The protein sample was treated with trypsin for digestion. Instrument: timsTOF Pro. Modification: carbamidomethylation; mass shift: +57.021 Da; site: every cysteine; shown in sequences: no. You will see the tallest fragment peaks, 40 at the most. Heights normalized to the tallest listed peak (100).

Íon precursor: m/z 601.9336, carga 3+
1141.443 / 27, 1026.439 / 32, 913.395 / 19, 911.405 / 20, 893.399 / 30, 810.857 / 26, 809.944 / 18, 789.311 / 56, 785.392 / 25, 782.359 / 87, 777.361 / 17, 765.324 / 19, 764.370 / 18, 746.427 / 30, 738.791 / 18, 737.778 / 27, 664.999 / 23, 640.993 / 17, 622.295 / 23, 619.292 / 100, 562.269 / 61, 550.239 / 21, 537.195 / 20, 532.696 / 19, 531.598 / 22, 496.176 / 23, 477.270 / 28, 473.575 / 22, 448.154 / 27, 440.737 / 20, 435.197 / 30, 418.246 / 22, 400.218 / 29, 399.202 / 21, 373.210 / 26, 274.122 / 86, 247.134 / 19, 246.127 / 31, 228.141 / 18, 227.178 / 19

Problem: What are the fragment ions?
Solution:
m/z 227.178: b2
m/z 399.202: y3
m/z 562.269: y4
m/z 619.292: y5
m/z 765.324: y6-NH3
m/z 782.359: y6
m/z 789.311: y12^2+
m/z 893.399: b7
m/z 911.405: y7
m/z 1026.439: y8
m/z 1141.443: y9

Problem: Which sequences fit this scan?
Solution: LISWYDN[Deamidated]EYGYSHR, 98%

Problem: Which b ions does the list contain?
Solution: b2 and b7.